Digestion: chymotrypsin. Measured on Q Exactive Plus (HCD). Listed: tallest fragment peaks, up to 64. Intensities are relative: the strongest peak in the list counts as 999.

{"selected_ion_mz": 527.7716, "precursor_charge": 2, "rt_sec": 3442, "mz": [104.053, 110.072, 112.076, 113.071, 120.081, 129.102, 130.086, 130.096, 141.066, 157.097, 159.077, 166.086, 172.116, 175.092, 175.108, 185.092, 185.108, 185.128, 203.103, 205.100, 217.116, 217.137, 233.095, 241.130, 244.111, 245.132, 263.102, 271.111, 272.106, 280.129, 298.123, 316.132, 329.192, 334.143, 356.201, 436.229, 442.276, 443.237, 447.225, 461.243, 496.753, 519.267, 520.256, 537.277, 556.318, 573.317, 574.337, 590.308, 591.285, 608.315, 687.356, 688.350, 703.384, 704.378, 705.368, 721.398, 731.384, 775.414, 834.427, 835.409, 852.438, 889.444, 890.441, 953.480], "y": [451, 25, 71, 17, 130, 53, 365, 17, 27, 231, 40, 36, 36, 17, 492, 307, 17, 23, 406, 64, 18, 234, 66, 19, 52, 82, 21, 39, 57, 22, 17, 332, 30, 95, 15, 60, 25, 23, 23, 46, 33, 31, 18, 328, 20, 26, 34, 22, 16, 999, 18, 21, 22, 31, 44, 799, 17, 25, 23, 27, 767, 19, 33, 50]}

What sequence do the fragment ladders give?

Neutral mass 1053.529 Da (precursor m/z 527.7716, 2+).

From the C-terminus, the y series, with water plus one proton (19.018) as its origin:
y1 166.086: +147.068 = F
y2 280.129: +114.043 = N
y3 436.229: +156.100 = R
y4 537.277: +101.048 = T
y5 608.315: +71.038 = A
y6 721.398: +113.083 = L/I
y7 852.438: +131.040 = M
y8 953.480: +101.042 = T
Step from the final y ion to the whole peptide (MH+): 101.06 = T

b series, read from the N-terminus, beginning at a proton (1.007):
b2 203.103: +202.096 = possibly A + M, or T + T (order not shown)
b3 334.143: +131.040 = M
b4 447.225: +113.082 = L/I
b? 775.414: +328.189 = an open gap
Remaining mass between the last b ion and MH+ - H2O: 261.11 = possibly F + N (order not shown)

Spectrum assigned to TTMLATRNF (calc. 1053.528 Da). The steps do not tell L from I, so the letters chosen there are not shown by the ladders.

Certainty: firm
Ion assignments:
104.053: immonium M
120.081: immonium F
166.086: y1
175.108: a2
185.092: b2-H2O
185.128: internal LA
203.103: b2
205.100: internal TM-CO
217.137: internal ML-CO
233.095: internal TM
245.132: internal ML
263.102: y2-NH3
280.129: y2
316.132: b3-H2O
329.192: internal ATR
334.143: b3
436.229: y3
442.276: internal LATR
443.237: internal ATRN
447.225: b4
519.267: y4-H2O
520.256: y4-NH3
537.277: y4
590.308: y5-H2O
591.285: y5-NH3
608.315: y5
703.384: y6-H2O
704.378: y6-NH3
721.398: y6
775.414: b7
834.427: y7-H2O
835.409: y7-NH3
852.438: y7
953.480: y8